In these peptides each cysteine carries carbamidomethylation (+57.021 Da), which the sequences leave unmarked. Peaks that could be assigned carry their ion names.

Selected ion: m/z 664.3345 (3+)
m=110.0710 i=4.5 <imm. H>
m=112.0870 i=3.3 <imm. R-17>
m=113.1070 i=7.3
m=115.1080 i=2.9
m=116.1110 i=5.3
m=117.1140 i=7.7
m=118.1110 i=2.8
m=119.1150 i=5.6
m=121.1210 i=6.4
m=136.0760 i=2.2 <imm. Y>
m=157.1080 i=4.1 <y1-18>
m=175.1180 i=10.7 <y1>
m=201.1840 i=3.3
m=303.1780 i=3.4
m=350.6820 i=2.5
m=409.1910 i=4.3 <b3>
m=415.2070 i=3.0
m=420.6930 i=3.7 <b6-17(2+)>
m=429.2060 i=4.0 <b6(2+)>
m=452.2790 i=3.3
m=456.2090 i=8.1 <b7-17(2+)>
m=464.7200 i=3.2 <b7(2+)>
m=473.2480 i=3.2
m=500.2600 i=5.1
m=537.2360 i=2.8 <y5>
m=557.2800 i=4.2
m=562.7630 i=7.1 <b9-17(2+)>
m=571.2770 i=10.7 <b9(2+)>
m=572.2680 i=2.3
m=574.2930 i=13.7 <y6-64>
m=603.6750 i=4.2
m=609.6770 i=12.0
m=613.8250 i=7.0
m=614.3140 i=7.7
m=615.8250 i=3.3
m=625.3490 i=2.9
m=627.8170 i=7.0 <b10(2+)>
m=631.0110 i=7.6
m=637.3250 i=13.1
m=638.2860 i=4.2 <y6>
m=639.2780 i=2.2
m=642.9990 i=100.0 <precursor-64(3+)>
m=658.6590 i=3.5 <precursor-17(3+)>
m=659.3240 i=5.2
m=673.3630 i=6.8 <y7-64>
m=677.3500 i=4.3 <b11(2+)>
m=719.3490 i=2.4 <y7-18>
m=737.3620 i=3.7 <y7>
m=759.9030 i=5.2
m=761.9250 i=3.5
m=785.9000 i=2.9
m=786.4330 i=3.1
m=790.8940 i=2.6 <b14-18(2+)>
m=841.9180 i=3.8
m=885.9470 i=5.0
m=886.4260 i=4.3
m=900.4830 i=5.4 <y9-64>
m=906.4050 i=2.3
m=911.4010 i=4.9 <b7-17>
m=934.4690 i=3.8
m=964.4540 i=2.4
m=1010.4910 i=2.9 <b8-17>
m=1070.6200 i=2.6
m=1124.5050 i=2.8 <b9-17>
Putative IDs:
1. RHDRYEAVNLVTGSM(ox)AR (0.99)
Elemental formula: C82H135N29O27S
Calculated monoisotopic mass: 1989.9803 Da
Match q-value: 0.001
Measured neutral mass: 1989.982 Da

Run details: Sample details: organism: Phaeodactylum tricornutum; material: cells. Digestion of the proteins employed trypsin. Tandem mass spectra were obtained on LTQ Orbitrap Velos.